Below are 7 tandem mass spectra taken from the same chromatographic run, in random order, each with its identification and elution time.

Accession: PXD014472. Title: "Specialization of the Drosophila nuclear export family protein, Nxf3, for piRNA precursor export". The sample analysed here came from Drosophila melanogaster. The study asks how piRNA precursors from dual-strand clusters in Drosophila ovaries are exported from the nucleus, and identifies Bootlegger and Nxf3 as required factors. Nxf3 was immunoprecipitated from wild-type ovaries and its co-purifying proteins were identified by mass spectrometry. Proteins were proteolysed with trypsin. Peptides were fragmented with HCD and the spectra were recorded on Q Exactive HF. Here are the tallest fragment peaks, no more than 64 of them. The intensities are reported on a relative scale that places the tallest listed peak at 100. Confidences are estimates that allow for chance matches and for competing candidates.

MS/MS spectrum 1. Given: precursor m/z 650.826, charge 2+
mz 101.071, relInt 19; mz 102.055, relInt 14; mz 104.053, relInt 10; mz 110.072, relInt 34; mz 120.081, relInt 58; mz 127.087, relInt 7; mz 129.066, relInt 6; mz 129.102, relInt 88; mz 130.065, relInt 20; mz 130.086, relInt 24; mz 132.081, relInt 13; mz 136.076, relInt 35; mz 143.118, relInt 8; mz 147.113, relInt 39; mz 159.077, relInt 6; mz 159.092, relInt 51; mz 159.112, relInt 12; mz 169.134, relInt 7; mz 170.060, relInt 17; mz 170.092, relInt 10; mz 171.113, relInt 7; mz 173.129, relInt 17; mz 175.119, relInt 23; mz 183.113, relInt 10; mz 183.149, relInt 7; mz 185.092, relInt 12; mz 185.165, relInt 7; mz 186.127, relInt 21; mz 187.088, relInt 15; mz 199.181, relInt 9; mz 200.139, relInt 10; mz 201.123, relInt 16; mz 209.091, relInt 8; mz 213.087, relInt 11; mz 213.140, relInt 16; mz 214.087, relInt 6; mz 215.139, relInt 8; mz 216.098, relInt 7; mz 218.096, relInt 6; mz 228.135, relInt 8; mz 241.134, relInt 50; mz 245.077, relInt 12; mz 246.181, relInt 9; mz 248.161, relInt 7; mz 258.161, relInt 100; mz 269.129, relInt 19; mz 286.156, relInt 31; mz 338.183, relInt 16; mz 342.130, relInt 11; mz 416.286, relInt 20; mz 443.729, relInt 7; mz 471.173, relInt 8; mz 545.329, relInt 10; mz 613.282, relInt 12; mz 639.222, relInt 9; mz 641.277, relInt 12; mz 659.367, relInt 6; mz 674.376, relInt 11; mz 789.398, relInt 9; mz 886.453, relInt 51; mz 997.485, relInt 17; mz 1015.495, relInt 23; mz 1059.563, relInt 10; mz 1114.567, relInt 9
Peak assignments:
| m/z | ion |
|---|---|
| 147.113 | y1 |
| 246.181 | y2 |
| 416.286 | y4 |
| 545.329 | y5 |
| 674.376 | y6 |
| 789.398 | y7 |
| 886.453 | y8 |
| 443.729 | y8++ |
| 1015.495 | y9 |
| 1114.567 | y10 |
| 286.156 | b2 |
| 129.102 | y1-H2O |
| 130.086 | y1-NH3 |
| 997.485 | y9-H2O |
| 258.161 | a2 |
| 342.130 | int. EPD |
| 471.173 | int. EPDE |
| 641.277 | int. PDEEGL |
| 102.055 | E immonium |
| 159.092 | W immonium |
Interpretation: WVEPDEEGLVK
Estimated confidence: 99%
RT: 42.8 min

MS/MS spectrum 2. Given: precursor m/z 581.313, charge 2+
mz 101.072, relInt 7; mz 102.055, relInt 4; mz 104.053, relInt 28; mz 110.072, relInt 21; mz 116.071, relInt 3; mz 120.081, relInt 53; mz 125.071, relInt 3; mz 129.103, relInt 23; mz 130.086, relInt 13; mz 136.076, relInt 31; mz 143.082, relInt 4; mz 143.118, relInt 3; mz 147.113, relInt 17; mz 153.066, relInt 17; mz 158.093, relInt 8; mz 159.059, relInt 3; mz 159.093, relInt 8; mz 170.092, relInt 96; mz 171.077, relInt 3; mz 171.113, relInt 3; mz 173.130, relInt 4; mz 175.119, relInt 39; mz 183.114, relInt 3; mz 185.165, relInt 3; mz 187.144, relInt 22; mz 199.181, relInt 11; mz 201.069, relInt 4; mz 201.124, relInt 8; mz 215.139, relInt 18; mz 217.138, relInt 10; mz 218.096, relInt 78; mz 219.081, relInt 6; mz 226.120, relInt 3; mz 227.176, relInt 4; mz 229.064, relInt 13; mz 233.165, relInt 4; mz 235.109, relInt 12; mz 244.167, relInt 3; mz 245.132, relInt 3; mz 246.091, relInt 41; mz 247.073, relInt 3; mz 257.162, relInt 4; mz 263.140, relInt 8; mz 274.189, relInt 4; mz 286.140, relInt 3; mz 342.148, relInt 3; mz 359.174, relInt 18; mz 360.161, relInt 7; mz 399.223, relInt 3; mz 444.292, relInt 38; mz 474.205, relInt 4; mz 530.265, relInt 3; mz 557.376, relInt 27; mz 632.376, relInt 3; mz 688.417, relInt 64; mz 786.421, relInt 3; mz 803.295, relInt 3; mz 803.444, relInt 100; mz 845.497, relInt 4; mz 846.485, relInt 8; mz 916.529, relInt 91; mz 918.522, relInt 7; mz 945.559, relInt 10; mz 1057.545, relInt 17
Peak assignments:
| m/z | ion |
|---|---|
| 175.119 | y1 |
| 274.189 | y2 |
| 444.292 | y4 |
| 557.376 | y5 |
| 688.417 | y6 |
| 803.444 | y7 |
| 916.529 | y8 |
| 246.091 | b2 |
| 359.174 | b3 |
| 474.205 | b4 |
| 158.093 | y1-NH3 |
| 257.162 | y2-NH3 |
| 786.421 | y7-NH3 |
| 229.064 | b2-NH3 |
| 342.148 | b3-NH3 |
| 218.096 | a2 |
| 143.118 | int. LG-CO |
| 171.113 | int. LG |
| 217.138 | int. ML-CO |
| 219.081 | int. DM-CO |
| 245.132 | int. ML |
| 247.073 | int. DM |
| 360.161 | int. MLD |
| 104.053 | M immonium |
Interpretation: NMLDMLGLVR
Estimated confidence: 99%
RT: 71.3 min

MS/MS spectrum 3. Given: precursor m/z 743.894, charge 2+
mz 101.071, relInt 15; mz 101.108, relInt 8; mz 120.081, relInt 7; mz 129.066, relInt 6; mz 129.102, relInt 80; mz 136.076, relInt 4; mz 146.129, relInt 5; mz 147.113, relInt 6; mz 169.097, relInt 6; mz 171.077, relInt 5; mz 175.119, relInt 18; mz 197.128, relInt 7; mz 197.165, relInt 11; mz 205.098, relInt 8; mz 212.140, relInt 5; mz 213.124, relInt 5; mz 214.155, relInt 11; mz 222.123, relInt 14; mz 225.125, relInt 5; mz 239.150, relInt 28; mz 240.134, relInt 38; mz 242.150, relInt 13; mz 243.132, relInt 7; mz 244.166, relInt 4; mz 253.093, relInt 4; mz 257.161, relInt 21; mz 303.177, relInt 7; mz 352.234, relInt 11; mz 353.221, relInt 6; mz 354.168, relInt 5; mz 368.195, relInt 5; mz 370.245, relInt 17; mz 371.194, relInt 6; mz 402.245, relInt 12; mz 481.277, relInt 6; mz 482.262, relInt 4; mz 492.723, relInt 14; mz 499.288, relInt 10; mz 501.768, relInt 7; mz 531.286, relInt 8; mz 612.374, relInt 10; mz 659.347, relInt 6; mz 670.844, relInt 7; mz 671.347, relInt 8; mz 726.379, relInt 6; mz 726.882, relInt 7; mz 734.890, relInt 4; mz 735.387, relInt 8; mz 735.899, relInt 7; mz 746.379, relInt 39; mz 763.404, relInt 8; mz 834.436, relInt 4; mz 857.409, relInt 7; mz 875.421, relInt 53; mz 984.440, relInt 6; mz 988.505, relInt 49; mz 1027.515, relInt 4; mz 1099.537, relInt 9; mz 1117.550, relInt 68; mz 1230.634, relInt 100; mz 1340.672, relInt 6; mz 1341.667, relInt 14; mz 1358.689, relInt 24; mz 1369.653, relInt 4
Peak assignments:
| m/z | ion |
|---|---|
| 175.119 | y1 |
| 303.177 | y2 |
| 402.245 | y3 |
| 531.286 | y4 |
| 659.347 | y5 |
| 746.379 | y6 |
| 875.421 | y7 |
| 988.505 | y8 |
| 1117.550 | y9 |
| 1230.634 | y10 |
| 1358.689 | y11 |
| 257.161 | b2 |
| 370.245 | b3 |
| 499.288 | b4 |
| 612.374 | b5 |
| 857.409 | y7-H2O |
| 1099.537 | y9-H2O |
| 1340.672 | y11-H2O |
| 1341.667 | y11-NH3 |
| 670.844 | y11-H2O++ |
| 239.150 | b2-H2O |
| 240.134 | b2-NH3 |
| 352.234 | b3-H2O |
| 353.221 | b3-NH3 |
| 481.277 | b4-H2O |
| 482.262 | b4-NH3 |
| 101.108 | a1 |
| 734.890 | parent-H2O++ |
| 735.387 | parent-NH3++ |
| 214.155 | int. QI-CO |
| 225.125 | int. IE-H2O |
| 242.150 | int. QI |
| 243.132 | int. IE |
| 371.194 | int. QIE |
| 101.071 | Q immonium |
| 671.347 | y11-H2O++ iso1 |
Interpretation: KQIEIESQEVQR
Estimated confidence: 99%
RT: 23.3 min

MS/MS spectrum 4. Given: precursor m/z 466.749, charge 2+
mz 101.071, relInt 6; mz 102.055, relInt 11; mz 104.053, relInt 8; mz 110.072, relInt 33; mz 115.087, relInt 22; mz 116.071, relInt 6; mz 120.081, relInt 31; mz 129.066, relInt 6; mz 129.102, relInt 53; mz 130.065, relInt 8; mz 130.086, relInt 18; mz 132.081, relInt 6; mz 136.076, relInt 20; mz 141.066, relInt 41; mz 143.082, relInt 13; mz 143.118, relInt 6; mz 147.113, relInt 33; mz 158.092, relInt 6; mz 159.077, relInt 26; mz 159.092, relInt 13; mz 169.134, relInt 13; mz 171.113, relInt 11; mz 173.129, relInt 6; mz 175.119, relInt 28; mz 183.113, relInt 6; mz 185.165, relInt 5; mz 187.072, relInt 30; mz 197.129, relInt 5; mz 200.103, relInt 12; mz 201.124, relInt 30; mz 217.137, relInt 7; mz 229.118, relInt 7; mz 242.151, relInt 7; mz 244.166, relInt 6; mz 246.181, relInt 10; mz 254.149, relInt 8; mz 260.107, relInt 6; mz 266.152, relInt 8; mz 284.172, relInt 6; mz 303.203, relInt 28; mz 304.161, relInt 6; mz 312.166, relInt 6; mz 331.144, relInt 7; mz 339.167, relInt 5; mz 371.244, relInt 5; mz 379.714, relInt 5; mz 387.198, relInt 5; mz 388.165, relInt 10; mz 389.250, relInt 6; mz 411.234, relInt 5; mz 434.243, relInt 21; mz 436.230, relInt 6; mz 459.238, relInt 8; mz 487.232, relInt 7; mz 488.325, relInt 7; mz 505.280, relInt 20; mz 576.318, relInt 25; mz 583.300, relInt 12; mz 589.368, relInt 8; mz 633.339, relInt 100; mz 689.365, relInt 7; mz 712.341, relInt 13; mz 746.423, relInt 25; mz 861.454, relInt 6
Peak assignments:
| m/z | ion |
|---|---|
| 147.113 | y1 |
| 246.181 | y2 |
| 303.203 | y3 |
| 434.243 | y4 |
| 505.280 | y5 |
| 576.318 | y6 |
| 633.339 | y7 |
| 746.423 | y8 |
| 861.454 | y9 |
| 187.072 | b2 |
| 129.102 | y1-H2O |
| 130.086 | y1-NH3 |
| 339.167 | b4-H2O |
| 159.077 | a2 |
| 200.103 | int. GAA |
| 242.151 | int. LGA |
| 260.107 | int. AMG |
| 331.144 | int. GAAM |
| 104.053 | M immonium |
Interpretation: ADLGAAMGVK
Estimated confidence: 99%
RT: 32.8 min

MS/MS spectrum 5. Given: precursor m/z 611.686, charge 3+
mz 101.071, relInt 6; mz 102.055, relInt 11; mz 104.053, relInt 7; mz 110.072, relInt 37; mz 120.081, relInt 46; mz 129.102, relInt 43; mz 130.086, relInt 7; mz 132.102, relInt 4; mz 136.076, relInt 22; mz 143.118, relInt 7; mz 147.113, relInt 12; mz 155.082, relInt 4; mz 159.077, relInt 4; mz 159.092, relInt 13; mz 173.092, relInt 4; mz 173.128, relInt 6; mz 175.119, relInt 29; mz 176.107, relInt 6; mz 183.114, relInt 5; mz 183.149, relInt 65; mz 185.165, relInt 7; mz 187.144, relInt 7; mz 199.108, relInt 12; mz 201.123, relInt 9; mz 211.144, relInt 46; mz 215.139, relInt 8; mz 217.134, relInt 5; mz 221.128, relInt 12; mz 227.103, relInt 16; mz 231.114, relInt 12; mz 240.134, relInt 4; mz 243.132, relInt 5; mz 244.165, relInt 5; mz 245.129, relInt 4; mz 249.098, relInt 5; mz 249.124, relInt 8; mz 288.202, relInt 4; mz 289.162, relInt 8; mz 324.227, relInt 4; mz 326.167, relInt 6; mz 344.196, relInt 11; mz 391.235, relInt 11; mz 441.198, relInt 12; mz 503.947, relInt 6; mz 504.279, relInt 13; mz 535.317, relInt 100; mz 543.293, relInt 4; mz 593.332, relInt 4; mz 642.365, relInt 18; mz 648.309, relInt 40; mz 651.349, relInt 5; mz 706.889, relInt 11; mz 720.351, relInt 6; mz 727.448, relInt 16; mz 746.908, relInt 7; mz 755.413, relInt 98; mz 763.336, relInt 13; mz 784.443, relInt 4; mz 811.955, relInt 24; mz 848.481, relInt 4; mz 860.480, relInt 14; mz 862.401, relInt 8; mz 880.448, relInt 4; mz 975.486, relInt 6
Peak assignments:
| m/z | ion |
|---|---|
| 175.119 | y1 |
| 288.202 | y2 |
| 727.448 | y6 |
| 535.317 | y8++ |
| 642.365 | y10++ |
| 706.889 | y11++ |
| 755.413 | y12++ |
| 503.947 | y12+++ |
| 811.955 | y13++ |
| 860.480 | y14++ |
| 211.144 | b2 |
| 324.227 | b3 |
| 183.149 | a2 |
| 187.144 | int. TL-CO |
| 199.108 | int. PE-CO |
| 215.139 | int. TL |
| 227.103 | int. PE |
| 441.198 | int. PEVD |
| 101.071 | Q immonium |
| 102.055 | E immonium |
| 159.092 | W immonium |
Interpretation: LPLPEVDWRPIQTLR
Estimated confidence: 99%
RT: 61.3 min

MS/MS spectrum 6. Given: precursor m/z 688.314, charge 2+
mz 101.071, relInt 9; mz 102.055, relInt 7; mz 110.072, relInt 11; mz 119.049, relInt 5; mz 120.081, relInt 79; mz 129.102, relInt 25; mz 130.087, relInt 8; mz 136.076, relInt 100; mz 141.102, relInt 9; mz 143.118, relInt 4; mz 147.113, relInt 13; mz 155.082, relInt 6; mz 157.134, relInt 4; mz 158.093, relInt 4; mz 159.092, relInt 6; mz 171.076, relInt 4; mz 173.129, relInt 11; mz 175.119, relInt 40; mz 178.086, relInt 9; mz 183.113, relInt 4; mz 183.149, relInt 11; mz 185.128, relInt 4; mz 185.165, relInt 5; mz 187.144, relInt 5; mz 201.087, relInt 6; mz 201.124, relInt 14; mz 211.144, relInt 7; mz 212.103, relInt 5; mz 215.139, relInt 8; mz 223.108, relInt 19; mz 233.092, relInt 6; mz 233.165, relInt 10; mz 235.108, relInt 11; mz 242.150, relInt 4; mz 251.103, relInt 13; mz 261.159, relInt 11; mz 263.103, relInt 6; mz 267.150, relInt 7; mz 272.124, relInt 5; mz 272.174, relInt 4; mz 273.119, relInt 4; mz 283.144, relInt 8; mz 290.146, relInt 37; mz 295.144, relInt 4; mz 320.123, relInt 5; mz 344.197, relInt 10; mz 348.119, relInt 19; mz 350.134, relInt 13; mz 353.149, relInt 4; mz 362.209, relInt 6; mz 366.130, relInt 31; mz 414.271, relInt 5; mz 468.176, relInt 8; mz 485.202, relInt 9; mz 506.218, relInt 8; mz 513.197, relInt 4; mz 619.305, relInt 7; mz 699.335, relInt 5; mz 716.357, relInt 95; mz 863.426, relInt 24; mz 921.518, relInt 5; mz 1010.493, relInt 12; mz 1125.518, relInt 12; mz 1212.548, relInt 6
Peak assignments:
| m/z | ion |
|---|---|
| 175.119 | y1 |
| 290.146 | y2 |
| 506.218 | y4 |
| 619.305 | y5 |
| 716.357 | y6 |
| 863.426 | y7 |
| 1010.493 | y8 |
| 1125.518 | y9 |
| 1212.548 | y10 |
| 251.103 | b2 |
| 366.130 | b3 |
| 513.197 | b4 |
| 158.093 | y1-NH3 |
| 273.119 | y2-NH3 |
| 699.335 | y6-NH3 |
| 233.092 | b2-H2O |
| 348.119 | b3-H2O |
| 223.108 | a2 |
| 485.202 | a4 |
| 183.149 | int. PI-CO |
| 187.144 | int. IT-CO |
| 211.144 | int. PI |
| 215.139 | int. IT |
| 235.108 | int. DF-CO |
| 263.103 | int. DF |
| 267.150 | int. FF-CO |
| 295.144 | int. FF |
| 350.134 | int. SDF |
| 120.081 | F immonium |
| 136.076 | Y immonium |
Interpretation: YSDFFPITDDR
Estimated confidence: 99%
RT: 54.3 min

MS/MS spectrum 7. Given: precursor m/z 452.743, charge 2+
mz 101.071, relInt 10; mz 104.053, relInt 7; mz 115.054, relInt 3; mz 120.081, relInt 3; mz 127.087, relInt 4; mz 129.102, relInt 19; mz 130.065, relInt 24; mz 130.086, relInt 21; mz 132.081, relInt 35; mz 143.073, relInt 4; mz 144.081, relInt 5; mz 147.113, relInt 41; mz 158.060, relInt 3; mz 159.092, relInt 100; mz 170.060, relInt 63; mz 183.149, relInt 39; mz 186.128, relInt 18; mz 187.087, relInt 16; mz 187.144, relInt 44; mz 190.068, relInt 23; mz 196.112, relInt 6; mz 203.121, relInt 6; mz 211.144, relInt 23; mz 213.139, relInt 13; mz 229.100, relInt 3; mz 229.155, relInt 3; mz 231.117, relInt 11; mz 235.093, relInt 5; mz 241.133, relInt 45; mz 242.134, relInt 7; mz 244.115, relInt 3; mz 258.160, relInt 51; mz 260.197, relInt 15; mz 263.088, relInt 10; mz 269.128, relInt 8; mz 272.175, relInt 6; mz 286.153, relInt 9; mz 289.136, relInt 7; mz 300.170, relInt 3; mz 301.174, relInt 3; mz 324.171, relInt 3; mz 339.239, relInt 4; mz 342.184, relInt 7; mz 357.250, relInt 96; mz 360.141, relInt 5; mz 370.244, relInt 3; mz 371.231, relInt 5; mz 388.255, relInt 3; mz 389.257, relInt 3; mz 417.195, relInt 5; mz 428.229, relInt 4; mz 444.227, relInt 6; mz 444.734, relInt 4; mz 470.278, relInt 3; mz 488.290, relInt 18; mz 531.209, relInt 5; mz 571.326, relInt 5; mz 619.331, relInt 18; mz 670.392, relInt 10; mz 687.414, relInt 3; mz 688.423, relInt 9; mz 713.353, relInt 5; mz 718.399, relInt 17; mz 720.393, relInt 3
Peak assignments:
| m/z | ion |
|---|---|
| 147.113 | y1 |
| 260.197 | y2 |
| 357.250 | y3 |
| 488.290 | y4 |
| 619.331 | y5 |
| 718.399 | y6 |
| 286.153 | b2 |
| 417.195 | b3 |
| 129.102 | y1-H2O |
| 130.086 | y1-NH3 |
| 339.239 | y3-H2O |
| 470.278 | y4-H2O |
| 258.160 | a2 |
| 444.227 | parent-NH3++ |
| 183.149 | int. PI-CO |
| 203.121 | int. VM-CO |
| 211.144 | int. PI |
| 229.100 | int. MP |
| 231.117 | int. VM |
| 235.093 | int. MM-CO |
| 263.088 | int. MM |
| 342.184 | int. MPI |
| 360.141 | int. MMP |
| 104.053 | M immonium |
| 159.092 | W immonium |
Interpretation: WVMMPIK
Estimated confidence: 99%
RT: 49.3 min